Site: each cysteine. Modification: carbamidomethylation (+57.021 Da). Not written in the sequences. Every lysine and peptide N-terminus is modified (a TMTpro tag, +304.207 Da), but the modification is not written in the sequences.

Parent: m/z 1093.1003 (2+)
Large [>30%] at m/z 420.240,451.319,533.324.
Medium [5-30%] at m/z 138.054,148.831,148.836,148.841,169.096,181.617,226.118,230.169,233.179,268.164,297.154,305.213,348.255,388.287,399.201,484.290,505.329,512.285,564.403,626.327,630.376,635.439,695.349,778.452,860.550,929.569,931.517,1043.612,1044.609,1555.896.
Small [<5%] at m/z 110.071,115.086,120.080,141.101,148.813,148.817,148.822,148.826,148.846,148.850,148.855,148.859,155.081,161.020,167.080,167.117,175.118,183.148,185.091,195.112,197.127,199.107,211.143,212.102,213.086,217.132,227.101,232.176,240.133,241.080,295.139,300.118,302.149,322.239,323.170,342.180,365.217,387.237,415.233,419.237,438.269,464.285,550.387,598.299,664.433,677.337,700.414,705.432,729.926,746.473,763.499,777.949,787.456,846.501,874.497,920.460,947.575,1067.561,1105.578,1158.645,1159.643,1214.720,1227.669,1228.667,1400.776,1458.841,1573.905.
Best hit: DLPPFGINS(ph)PQALK [99%]
Calculated mass: 2184.1841 Da
Mass error: +0.9 ppm
Matched intensity: 60%
Protein's organism: Homo sapiens
Precursor neutral mass: 2184.186 Da
Order not fixed by the main ion series: P4-F5
Explained peaks:
420.240,b1
451.319,y1
533.324,b2
860.550,y5
630.376,b3
505.329,a2
635.439,y3
564.403,y2
305.213,cleaved tag
1044.609,b7
512.285,int(PPFGI)
931.517,b6
297.154,int(PQA)
1043.612,y7-H3PO4
399.201,int(PPFG)
626.327,int(PPFGIN)
226.118,int(PQ)
929.569,y6-H3PO4
120.080,Imm-F
1228.667,b9-H3PO4 iso1
1227.669,b9-H3PO4
846.501,a5
302.149,int(PFG)
342.180,int(PPF)
874.497,b5
1158.645,b8
763.499,y4
777.949,y12-H3PO4++
195.112,int(PP)
183.148,int(LP-CO)
746.473,y4-NH3
211.143,int(LP)
167.117,int(PP-CO)
415.233,int(PFGI)

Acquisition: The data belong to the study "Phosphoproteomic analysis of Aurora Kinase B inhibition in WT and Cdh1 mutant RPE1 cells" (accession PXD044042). The sample derives from Homo sapiens. The sample: strain: RPE1; material: cells; tmt mix: wild type and Cdh1 mutant, barasertib and untreated. Digestion protease: trypsin. The mass spectrometer used was Orbitrap Eclipse, with HCD as the fragmentation method.